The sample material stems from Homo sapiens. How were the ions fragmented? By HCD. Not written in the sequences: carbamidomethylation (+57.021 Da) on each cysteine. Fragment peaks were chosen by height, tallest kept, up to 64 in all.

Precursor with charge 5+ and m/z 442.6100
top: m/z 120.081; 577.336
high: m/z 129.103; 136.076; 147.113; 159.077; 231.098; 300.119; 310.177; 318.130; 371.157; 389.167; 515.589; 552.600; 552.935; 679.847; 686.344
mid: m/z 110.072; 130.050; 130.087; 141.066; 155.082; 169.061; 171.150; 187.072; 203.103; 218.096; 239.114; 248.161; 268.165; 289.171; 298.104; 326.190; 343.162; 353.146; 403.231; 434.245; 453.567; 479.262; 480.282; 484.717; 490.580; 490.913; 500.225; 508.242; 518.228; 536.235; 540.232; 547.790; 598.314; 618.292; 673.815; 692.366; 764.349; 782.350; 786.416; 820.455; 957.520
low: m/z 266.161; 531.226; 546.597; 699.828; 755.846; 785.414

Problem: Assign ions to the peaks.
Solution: F immonium 120.081 | y_5 577.336 | b_4-H2O 371.157 | b_3-H2O 300.119 | Y immonium 136.076 | b_2 231.098 | y_13+++ 515.589 | y_11++ 679.847 | y_2 310.177 | b_4 389.167 | internal-SA 159.077 | y_1 147.113 | y_1-H2O 129.103 | b_3 318.130 | internal-SA-H2O 141.066 | a_2 203.103 | y_11+++ 453.567 | y_8++ 479.262 | y_1-NH3 130.087 | internal-EG 187.072 | y_10++ 598.314 | b_5-H2O 518.228 | H immonium 110.072 | internal-PGI 268.165 | b_5 536.235 | y_9++ 547.790 | y_6 692.366 | a_5 508.242 | y_8 957.520 | y_5++ 289.171 | internal-PG 155.082 | y_4 480.282 | internal-TH 239.114 | internal-EG-H2O 169.061 | y_7 820.455 | internal-HK 266.161

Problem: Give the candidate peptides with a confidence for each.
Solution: {"TESAFEGEYTHHKDPGIYK": "99%"}